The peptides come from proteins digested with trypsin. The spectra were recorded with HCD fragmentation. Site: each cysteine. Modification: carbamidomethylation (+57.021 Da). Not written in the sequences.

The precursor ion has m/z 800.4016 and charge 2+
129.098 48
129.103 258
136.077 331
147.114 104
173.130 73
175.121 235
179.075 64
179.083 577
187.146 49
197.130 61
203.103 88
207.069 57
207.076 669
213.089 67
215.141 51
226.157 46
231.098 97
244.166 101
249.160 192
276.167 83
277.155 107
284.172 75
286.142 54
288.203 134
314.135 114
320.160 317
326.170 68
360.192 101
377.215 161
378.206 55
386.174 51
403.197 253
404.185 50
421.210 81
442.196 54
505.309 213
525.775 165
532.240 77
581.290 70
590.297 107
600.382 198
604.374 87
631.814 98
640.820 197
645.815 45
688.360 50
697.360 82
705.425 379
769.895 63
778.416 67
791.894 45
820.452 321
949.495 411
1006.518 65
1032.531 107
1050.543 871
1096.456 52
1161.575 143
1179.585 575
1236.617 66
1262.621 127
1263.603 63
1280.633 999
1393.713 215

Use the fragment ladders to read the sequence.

The neutral mass is 1598.789 Da for the 2+ precursor at m/z 800.4016.

Series: y; read from: C-terminus; start: water plus a proton (19.018):
y1 175.121: +156.103 = R
y2 276.167: +101.046 = T
y3 377.215: +101.048 = T
y4 505.309: +128.094 = K
y5 604.374: +99.065 = V
y6 705.425: +101.051 = T
y7 820.452: +115.027 = D
y8 949.495: +129.043 = E
y9 1050.543: +101.048 = T
y10 1179.585: +129.042 = E
y11 1280.633: +101.048 = T
y12 1393.713: +113.080 = L/I
How far from the last y ion to MH+? 206.08 = Y with the terminal +43.01

Here is the b series, read from the N-terminus and starting from a proton (1.007):
b1 207.076: +206.069 = Y with the terminal +43.01
b2 320.160: +113.084 = L/I
b3 421.210: +101.050 = T

The peptide in the match is [Carbamyl]-YLTETEDTVKTTR, at 1598.779 Da by calculation. Note that the steps do not separate L from I.

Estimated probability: 0.99
Assignments: 136.08 = immonium Y | 175.12 = y1 | 179.08 = a1 | 187.15 = int LT-CO | 197.13 = int LT-H2O | 203.10 = int TT | 207.08 = b1 | 213.09 = int TE-H2O | 215.14 = int LT | 231.10 = int TE | 276.17 = y2 | 320.16 = b2 | 360.19 = y3-NH3 | 377.22 = y3 | 403.20 = b3-H2O | 421.21 = b3 | 505.31 = y4 | 525.78 = y9++ | 532.24 = b4-H2O | 581.29 = y10-H2O++ | 590.30 = y10++ | 604.37 = y5 | 631.81 = y11-H2O++ | 640.82 = y11++ | 688.36 = y12-H2O++ | 697.36 = y12++ | 705.43 = y6 | 820.45 = y7 | 949.50 = y8 | 1032.53 = y9-H2O | 1050.54 = y9 | 1161.58 = y10-H2O | 1179.59 = y10 | 1262.62 = y11-H2O | 1263.60 = y11-NH3 | 1280.63 = y11 | 1393.71 = y12